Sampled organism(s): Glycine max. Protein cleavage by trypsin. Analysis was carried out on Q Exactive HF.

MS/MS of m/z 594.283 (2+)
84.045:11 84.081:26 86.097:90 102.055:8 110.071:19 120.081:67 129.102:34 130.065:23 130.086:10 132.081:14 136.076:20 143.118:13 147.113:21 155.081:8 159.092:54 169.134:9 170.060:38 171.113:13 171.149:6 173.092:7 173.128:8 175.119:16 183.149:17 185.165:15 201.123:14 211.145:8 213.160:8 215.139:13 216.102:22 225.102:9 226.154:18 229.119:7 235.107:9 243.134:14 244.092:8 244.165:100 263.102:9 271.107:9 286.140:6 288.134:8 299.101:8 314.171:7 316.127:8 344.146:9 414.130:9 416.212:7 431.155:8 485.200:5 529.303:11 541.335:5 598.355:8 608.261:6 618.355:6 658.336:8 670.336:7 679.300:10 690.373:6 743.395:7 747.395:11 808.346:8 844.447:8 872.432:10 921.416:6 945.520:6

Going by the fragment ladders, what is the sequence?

A precursor at m/z 594.283 with charge 2+ means a neutral mass of 1186.551 Da.

y ladder as read from the C-terminus, with water plus a proton (19.018) as the base:
y1 147.113: +128.095 = K
y2 244.165: +97.052 = P
y4 416.212: +172.047 = a gap, perhaps D + G
y5 529.303: +113.091 = L/I
y6 658.336: +129.033 = E
y8 872.432: +214.096 = a gap, perhaps D + V
Between the last y ion and the whole peptide (MH+): 315.13 = a gap, perhaps E + W

b fragments, read from the N-terminus, starting with one proton (1.007):
b2 316.127: +315.120 = a gap, perhaps E + W
b3 431.155: +115.028 = D

The complement of y 658.336 lies 99.08 from b 431.155: V

The steps fix {315.120}DVEL{172.047}PK, where a mass stands for residues that they leave open. Each L may be isoleucine.

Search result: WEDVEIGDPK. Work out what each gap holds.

The gap of 315.120 is WE, calculated 315.122.
The gap of 172.047 is GD, calculated 172.048.
The whole peptide comes to 1186.551 Da, against 1186.551 measured.

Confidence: firm, 99%
Peak labels:
- 84.045: imm(E-H2O)
- 84.081: imm(K-NH3)
- 86.097: imm(L/I)
- 102.055: imm(E)
- 129.102: y1-H2O
- 130.086: y1-NH3
- 147.113: y1
- 159.092: imm(W)
- 226.154: y2-H2O
- 244.165: y2
- 286.140: IGD internal
- 288.134: a2
- 316.127: b2
- 344.146: EDV internal
- 416.212: y4
- 431.155: b3
- 529.303: y5
- 658.336: y6
- 872.432: y8